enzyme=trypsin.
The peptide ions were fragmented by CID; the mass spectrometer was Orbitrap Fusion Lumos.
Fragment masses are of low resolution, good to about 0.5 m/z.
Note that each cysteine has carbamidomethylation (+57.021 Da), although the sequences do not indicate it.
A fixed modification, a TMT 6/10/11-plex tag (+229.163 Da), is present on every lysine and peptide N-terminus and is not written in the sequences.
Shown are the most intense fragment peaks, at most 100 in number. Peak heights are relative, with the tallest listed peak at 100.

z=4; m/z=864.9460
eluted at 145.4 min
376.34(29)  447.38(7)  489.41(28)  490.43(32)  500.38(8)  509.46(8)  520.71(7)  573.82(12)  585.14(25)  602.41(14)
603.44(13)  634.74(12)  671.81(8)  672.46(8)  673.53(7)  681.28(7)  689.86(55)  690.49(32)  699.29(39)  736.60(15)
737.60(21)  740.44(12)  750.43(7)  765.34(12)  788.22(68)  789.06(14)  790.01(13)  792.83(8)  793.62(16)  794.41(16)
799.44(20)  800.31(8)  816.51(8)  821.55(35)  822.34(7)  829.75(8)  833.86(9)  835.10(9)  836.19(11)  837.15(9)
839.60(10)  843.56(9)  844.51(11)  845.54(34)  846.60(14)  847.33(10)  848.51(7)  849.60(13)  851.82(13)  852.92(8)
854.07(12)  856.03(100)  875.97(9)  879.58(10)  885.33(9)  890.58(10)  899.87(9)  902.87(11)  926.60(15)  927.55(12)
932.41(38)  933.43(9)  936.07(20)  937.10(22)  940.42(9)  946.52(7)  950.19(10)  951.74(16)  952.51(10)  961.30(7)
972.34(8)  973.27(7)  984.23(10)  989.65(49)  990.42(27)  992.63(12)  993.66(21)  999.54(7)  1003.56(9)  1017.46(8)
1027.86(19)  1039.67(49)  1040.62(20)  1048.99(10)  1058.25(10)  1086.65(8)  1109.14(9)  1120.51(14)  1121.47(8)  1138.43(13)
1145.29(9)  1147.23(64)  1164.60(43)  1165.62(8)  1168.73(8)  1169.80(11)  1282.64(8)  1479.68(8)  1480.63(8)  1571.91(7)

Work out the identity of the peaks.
[(376.34, "y1 +K"), (490.43, "y2 +N"), (750.43, "y4 +M[+15.9949]L"), (879.58, "y5 +E"), (736.60, "y10^2"), (792.83, "y11^2 +L"), (821.55, "y12^2 +G"), (936.07, "y14^2 +TQ"), (992.63, "y15^2 +L"), (1147.23, "y18^2 +PVL"), (816.51, "b5"), (1017.46, "b7 +NS"), (1164.60, "b8 +F"), (844.51, "b13^2"), (937.10, "b15^2 +QG"), (993.66, "b16^2 +L"), (1058.25, "b17^2 +E"), (799.44, "b5-NH3"), (999.54, "b7-H2O"), (1048.99, "y16^2 or b17-H2O^2"), (800.31, "b5-NH3 iso1"), (1165.62, "b8 iso1")]

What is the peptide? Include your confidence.
- EDLQTNSFPVLLTQGLESNDFEM[+15.9949]LNK (very high, 99%)

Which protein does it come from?
WD repeat-containing protein 43 (WDR43, Q15061), residues 455 to 480.

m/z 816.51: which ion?
The peak at m/z 816.51 belongs to b5, i.e. the first 5 residues (EDLQT), charge 1+.